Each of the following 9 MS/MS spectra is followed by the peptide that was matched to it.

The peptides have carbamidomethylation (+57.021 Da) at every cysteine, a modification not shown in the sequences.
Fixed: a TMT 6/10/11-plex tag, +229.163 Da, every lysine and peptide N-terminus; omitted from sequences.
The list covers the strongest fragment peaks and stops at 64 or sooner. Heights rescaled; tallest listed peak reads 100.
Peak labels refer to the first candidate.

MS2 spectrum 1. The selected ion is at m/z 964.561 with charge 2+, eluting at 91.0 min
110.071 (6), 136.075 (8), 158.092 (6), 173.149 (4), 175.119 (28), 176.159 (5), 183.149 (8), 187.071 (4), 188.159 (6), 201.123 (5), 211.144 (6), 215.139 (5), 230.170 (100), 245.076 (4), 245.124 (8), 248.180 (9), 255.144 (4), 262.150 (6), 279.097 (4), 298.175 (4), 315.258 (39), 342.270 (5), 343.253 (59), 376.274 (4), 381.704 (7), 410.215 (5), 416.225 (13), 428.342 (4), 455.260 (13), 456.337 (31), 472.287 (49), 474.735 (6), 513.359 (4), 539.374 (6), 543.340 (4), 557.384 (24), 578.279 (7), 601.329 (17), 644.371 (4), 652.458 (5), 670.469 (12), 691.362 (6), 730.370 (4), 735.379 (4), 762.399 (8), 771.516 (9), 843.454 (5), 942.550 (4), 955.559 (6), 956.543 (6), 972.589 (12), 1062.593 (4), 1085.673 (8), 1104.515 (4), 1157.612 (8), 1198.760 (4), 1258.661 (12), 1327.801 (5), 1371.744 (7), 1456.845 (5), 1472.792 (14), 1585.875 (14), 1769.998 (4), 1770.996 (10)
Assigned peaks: {"y(1) +R": 175.119, "y(2) +S": 262.150, "y(4) +PL": 472.287, "y(5) +E": 601.329, "y(6) +E": 730.370, "y(7) +L": 843.454, "y(8) +L": 956.543, "y(10) +SN": 1157.612, "y(11) +T": 1258.661, "y(12) +L": 1371.744, "y(13) +T": 1472.792, "y(14) +L": 1585.875, "b(1) +I": 343.253, "b(2) +L": 456.337, "b(3) +T": 557.384, "b(4) +L": 670.469, "b(5) +T": 771.516, "b(7) +SN": 972.589, "b(8) +L": 1085.673, "b(9) +L": 1198.760, "b(10) +E": 1327.801, "b(11) +E": 1456.845, "y(1)-NH3": 158.092, "y(2)-NH3": 245.124, "y(4)-NH3": 455.260, "b(3)-H2O": 539.374, "b(4)-H2O": 652.458, "a(1)": 315.258, "a(2)": 428.342, "prec-H2O^2": 955.559, "int PL-CO": 183.149, "int LS": 201.123, "int PL": 211.144, "int LT": 215.139, "int PLS": 298.175, "tag ion": 230.170}
Rank 1: ILTLTSNLLEEPLSR
Reliability: 99%
Other contenders: n/a

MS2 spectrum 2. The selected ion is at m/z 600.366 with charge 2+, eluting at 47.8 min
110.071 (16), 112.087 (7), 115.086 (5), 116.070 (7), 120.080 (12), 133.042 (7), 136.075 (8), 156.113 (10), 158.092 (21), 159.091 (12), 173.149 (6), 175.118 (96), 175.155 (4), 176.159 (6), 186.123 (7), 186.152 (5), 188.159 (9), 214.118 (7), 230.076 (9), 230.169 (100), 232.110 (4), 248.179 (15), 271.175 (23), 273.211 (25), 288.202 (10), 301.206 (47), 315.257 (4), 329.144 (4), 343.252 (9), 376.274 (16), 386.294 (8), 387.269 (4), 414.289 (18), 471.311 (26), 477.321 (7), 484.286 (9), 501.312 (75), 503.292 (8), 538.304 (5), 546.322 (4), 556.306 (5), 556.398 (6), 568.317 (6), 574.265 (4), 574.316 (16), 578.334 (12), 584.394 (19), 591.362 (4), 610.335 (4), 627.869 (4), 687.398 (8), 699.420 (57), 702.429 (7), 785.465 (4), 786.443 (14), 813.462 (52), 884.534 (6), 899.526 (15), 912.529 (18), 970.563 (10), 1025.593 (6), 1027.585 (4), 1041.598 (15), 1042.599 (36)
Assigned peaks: {"y(1) +R": 175.118, "y(2) +L": 288.202, "y(3) +V": 387.269, "y(4) +N": 501.312, "y(7) +GID": 786.443, "y(8) +L": 899.526, "b(1) +A": 301.206, "b(2) +L": 414.289, "b(3) +G": 471.311, "b(4) +I": 584.394, "b(5) +D": 699.420, "b(6) +N": 813.462, "b(7) +V": 912.529, "y(1)-NH3": 158.092, "y(2)-NH3": 271.175, "y(4)-NH3": 484.286, "a(1)": 273.211, "a(2)": 386.294, "a(4)": 556.398, "a(6)": 785.465, "a(7)": 884.534, "prec-H2O^2": 591.362, "int NV-CO": 186.123, "int NV": 214.118, "int DN": 230.076, "int DNV": 329.144, "imm(R-NH3)": 112.087, "tag ion": 230.169}
Rank 1: ALGIDNVLR
Reliability: 99%
Other contenders: n/a

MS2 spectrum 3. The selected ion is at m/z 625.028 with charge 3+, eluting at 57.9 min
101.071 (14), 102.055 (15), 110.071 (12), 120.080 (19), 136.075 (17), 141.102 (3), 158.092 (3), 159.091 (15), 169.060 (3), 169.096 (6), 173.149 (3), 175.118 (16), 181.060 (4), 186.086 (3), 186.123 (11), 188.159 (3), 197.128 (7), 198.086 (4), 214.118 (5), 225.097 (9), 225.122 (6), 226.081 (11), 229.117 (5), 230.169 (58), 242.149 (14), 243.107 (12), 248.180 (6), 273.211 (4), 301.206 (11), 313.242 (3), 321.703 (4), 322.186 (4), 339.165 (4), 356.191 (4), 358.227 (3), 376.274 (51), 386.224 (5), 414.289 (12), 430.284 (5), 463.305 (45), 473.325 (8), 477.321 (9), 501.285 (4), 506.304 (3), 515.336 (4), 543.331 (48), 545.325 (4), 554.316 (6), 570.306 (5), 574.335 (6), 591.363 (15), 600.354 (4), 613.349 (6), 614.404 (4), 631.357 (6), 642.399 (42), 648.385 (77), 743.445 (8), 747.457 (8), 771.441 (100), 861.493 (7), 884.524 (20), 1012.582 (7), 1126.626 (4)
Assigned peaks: {"y(1) +K": 376.274, "y(2) +S": 463.305, "y(3) +Q": 591.363, "y(4) +G": 648.385, "y(5) +V": 747.457, "y(6) +N": 861.493, "b(1) +A": 301.206, "b(2) +L": 414.289, "b(3) +E": 543.331, "b(4) +V": 642.399, "b(5) +E": 771.441, "b(6) +L": 884.524, "b(7) +Q": 1012.582, "b(8) +N": 1126.626, "y(3)-NH3": 574.335, "y(4)-NH3": 631.357, "a(1)": 273.211, "a(3)": 515.336, "a(4)": 614.404, "a(5)": 743.445, "int GQ-CO": 158.092, "int GQ": 186.086, "int NV-CO": 186.123, "int NV": 214.118, "int EV": 229.117, "int LQ": 242.149, "int QN": 243.107, "int LQN": 356.191, "imm(Q)": 101.071, "imm(E)": 102.055, "tag ion": 230.169}
Rank 1: ALEVELQNVGQSK
Reliability: 99%
Other contenders: n/a

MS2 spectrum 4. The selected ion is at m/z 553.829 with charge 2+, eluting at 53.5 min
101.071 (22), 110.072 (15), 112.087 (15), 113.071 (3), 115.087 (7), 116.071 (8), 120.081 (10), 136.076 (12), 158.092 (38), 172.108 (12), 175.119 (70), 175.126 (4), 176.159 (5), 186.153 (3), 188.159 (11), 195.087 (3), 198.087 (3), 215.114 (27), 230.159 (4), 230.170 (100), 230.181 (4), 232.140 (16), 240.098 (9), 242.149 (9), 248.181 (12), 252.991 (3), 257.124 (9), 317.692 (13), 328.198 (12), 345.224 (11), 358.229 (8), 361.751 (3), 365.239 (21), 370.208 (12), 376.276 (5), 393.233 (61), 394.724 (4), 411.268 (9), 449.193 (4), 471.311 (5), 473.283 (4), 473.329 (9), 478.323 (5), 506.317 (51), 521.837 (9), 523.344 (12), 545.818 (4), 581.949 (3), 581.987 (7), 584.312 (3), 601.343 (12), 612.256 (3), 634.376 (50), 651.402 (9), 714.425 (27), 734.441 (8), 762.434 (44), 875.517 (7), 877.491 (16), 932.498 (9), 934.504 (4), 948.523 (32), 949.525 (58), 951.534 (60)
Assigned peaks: {"y(1) +R": 175.119, "y(2) +G": 232.140, "y(3) +L": 345.224, "y(4) +Q": 473.283, "y(5) +Q": 601.343, "y(6) +L": 714.425, "b(1) +Y": 393.233, "b(2) +L": 506.317, "b(3) +Q": 634.376, "b(4) +Q": 762.434, "b(5) +L": 875.517, "y(1)-NH3": 158.092, "y(2)-NH3": 215.114, "y(3)-NH3": 328.198, "y(5)-NH3": 584.312, "a(1)": 365.239, "a(2)": 478.323, "a(4)": 734.441, "int LQ": 242.149, "int QQ": 257.124, "int LQQ": 370.208, "imm(Q)": 101.071, "imm(R-NH3)": 112.087, "imm(Y)": 136.076, "tag ion": 230.170}
Rank 1: YLQQLGR
Reliability: 99%
Other contenders: n/a

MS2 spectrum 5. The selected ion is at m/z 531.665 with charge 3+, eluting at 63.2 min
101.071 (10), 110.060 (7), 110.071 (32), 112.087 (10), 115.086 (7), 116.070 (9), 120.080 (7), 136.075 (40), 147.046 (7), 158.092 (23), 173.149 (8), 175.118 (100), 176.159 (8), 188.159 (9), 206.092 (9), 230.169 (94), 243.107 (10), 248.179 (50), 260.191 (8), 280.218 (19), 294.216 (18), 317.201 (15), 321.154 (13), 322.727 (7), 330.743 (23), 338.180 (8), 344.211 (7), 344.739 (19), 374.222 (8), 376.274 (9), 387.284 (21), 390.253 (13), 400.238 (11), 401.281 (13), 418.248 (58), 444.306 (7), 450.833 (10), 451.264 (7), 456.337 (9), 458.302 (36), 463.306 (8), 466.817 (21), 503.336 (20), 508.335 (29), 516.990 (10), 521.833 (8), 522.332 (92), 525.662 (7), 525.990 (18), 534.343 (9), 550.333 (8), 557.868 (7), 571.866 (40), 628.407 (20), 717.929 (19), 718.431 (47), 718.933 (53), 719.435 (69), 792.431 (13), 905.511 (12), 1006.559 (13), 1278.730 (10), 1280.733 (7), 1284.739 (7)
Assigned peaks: {"y(1) +R": 175.118, "y(2) +Y": 338.180, "y(3) +L": 451.264, "y(4) +V": 550.333, "y(6) +NQ": 792.431, "y(7) +L": 905.511, "y(8) +T": 1006.559, "b(1)^2 +K": 294.216, "b(2)^2 +T": 344.739, "b(3)^2 +L": 401.281, "b(4)^2 +N": 458.302, "b(5)^2 +Q": 522.332, "b(6)^2 +V": 571.866, "b(7)^2 +L": 628.407, "y(1)-NH3": 158.092, "y(2)-NH3": 321.154, "prec-H2O^3": 525.662, "prec-NH3^3": 525.990, "imm(Q)": 101.071, "imm(R-NH3)": 112.087, "imm(Y)": 136.075, "tag ion": 230.169}
Rank 1: KTLNQVLYR
Reliability: 99%
Other contenders: n/a

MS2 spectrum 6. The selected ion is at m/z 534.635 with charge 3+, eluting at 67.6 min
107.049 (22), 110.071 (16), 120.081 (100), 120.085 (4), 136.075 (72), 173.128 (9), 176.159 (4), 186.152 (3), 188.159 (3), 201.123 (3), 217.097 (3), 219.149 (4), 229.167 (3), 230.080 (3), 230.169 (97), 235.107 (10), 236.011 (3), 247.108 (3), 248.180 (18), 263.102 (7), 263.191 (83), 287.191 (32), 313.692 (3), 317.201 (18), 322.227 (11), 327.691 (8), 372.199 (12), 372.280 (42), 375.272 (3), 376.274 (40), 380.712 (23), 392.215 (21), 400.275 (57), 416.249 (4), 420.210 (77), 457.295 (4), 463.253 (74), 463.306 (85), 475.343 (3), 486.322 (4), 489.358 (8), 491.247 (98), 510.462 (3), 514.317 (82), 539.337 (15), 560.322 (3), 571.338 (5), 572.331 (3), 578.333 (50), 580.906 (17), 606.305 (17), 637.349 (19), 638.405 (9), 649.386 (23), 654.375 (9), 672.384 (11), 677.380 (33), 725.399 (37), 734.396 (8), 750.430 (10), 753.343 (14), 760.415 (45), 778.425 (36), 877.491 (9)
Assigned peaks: {"y(1) +K": 376.274, "y(2) +S": 463.306, "y(3) +D": 578.333, "y(4) +F": 725.399, "b(1) +G": 287.191, "b(2) +L": 400.275, "b(3) +N": 514.317, "b(4) +Y": 677.380, "b(5) +T": 778.425, "b(6) +V": 877.491, "y(3)-H2O": 560.322, "b(5)-H2O": 760.415, "a(2)": 372.280, "a(3)": 486.322, "a(4)": 649.386, "a(5)": 750.430, "int TV-CO": 173.128, "int TV": 201.123, "int FD-CO": 235.107, "int FD": 263.102, "imm(F)": 120.081, "imm(Y)": 136.075, "tag ion": 230.169}
Rank 1: GLNYTVFDSK
Reliability: 99%
Other contenders: n/a

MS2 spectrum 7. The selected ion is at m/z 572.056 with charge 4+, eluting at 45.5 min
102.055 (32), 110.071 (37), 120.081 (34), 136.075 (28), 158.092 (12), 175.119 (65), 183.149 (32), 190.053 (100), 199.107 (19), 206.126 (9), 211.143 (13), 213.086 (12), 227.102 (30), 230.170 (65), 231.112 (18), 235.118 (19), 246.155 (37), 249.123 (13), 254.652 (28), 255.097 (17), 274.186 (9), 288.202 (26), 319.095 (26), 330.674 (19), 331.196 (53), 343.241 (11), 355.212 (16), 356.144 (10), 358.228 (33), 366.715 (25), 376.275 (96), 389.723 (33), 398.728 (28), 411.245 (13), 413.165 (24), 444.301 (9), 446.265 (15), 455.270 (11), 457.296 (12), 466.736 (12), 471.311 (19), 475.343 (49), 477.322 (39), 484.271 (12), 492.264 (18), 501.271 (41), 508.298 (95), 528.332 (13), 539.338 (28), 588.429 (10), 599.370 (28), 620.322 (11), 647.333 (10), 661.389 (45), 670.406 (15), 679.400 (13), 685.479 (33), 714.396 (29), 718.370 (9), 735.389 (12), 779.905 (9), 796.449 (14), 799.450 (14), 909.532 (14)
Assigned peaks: {"y(1) +R": 175.119, "y(2) +V": 274.186, "y(3) +H": 411.245, "y(3)^2": 206.126, "y(4) +P": 508.298, "y(4)^2": 254.652, "b(2) +TL": 444.301, "b(4)^2 +QH": 355.212, "b(5) +S": 796.449, "b(5)^2": 398.728, "b(6) +L": 909.532, "b(6)^2": 455.270, "y(1)-NH3": 158.092, "b(5)-H2O^2": 389.723, "b(6)-H2O^2": 446.265, "int PEE": 356.144, "int PEEG": 413.165, "imm(E)": 102.055, "imm(H)": 110.071, "tag ion": 230.170}
Rank 1: TLQHSLPEEGVELDPHVR
Reliability: 90%
Other contenders: n/a

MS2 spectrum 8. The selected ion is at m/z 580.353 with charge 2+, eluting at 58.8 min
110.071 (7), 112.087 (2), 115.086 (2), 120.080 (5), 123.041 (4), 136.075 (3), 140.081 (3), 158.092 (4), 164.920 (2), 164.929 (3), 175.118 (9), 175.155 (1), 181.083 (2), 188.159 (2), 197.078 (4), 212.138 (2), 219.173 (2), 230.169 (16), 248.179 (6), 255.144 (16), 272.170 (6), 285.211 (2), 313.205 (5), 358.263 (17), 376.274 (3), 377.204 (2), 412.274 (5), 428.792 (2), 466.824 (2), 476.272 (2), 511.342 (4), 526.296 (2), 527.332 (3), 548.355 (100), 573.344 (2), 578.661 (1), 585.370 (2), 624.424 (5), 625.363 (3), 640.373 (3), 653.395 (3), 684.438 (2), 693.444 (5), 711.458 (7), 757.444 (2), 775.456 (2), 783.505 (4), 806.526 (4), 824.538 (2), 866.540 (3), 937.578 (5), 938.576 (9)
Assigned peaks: {"y(1) +R": 175.118, "y(2) +P": 272.170, "y(5) +LSL": 585.370, "y(6) +V": 684.438, "y(7) +V": 783.505, "b(1) +M(ox)": 377.204, "b(2) +V": 476.272, "b(5) +VLS": 775.456, "y(1)-NH3": 158.092, "y(2)-NH3": 255.144, "b(2)-CH4SO": 412.274, "b(3)-CH4SO": 511.342, "b(4)-CH4SO": 624.424, "b(5)-CH4SO": 711.458, "b(5)-H2O": 757.444, "b(6)-CH4SO": 824.538, "prec-CH4SO^2": 548.355, "imm(R-NH3)": 112.087, "tag ion": 230.169}
Rank 1: M(ox)VVLSLPR
Reliability: 99%
Other contenders: n/a

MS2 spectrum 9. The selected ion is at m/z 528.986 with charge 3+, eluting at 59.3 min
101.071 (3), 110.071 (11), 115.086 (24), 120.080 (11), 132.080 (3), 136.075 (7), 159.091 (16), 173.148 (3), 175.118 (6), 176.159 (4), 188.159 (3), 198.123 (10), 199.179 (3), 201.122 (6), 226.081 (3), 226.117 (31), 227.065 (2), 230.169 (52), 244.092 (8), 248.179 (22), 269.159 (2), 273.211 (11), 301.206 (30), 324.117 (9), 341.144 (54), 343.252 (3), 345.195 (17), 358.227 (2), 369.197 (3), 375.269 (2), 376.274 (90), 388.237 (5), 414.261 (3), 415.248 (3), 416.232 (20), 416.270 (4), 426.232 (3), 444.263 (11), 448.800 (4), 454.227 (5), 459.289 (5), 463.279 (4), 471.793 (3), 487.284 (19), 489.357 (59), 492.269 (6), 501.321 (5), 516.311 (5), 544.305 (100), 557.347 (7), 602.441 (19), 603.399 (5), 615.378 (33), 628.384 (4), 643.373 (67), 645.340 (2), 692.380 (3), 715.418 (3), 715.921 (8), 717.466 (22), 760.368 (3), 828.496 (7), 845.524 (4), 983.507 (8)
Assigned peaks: {"y(1) +K": 376.274, "y(2) +I": 489.357, "y(3) +L": 602.441, "y(4) +D": 717.466, "y(5) +Q": 845.524, "y(6)^2 +P": 471.793, "b(1) +A": 301.206, "b(2) +W": 487.284, "b(3) +G": 544.305, "b(4) +V": 643.373, "b(7) +PQD": 983.507, "y(5)-NH3": 828.496, "y(5)-H2O^2": 414.261, "y(6)-NH3^2": 463.279, "a(1)": 273.211, "a(2)": 459.289, "a(3)": 516.311, "a(4)": 615.378, "int PQ-CO": 198.123, "int PQ": 226.117, "int QD": 244.092, "int PQD": 341.144, "int PQDL": 454.227, "imm(Q)": 101.071, "imm(W)": 159.091, "tag ion": 230.169}
Rank 1: AWGVPQDLIK
Reliability: 99%
Other contenders: n/a

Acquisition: Sample organism: Mus musculus. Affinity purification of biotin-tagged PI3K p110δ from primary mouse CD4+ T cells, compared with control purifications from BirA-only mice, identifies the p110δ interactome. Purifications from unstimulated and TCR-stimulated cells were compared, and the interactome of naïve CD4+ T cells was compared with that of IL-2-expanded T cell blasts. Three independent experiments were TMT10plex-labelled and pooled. The sample: material: CD4+ T cell blasts; extract: streptavidin affinity purification; mixed: p110δ-AviTag vs control pull-down, unstimulated vs TCR-stimulated. Protein digestion was performed with trypsin. Tandem mass spectra were obtained on Q Exactive Plus by means of HCD fragmentation.